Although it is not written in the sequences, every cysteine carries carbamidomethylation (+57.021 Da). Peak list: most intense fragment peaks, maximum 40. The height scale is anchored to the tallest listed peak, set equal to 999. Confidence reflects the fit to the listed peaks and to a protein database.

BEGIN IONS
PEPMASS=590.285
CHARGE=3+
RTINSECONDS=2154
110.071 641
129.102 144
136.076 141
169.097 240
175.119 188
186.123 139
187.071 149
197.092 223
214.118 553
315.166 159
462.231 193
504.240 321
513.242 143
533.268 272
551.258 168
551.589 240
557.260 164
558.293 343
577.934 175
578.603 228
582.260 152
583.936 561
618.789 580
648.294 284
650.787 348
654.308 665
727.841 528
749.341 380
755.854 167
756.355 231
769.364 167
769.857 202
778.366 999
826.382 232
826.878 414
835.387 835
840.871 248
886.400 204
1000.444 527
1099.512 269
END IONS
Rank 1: VNTFAHVNHTDEQTR
Match probability: 0.99
Modified residues: none
Molecular formula: C74H113N25O26
Theoretical neutral mass: 1767.8289 Da
Bonds covered: 12 of 14
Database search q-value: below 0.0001
Neutral mass: 1767.833 Da
Stretches of unproven order: E12-T14
Labelled peaks: H immonium (110.071), y1 (175.119), a2 (186.123), b2-NH3 (197.092), b2 (214.118), b3 (315.166), b4 (462.231), b5 (533.268), y14^3 (557.260), b11^2 (618.789), y5 (648.294), y11^2 (654.308), y12^2 (727.841), y6 (749.341), y13-H2O^2 (769.364), y13-NH3^2 (769.857), y13^2 (778.366), y14-H2O^2 (826.382), y14-NH3^2 (826.878), y14^2 (835.387), y7 (886.400), y8 (1000.444), y9 (1099.512)

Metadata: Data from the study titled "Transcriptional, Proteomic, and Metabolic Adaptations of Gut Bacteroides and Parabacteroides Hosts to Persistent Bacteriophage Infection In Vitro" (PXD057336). The sample was digested using trypsin. Setup: Orbitrap Exploris 480, HCD.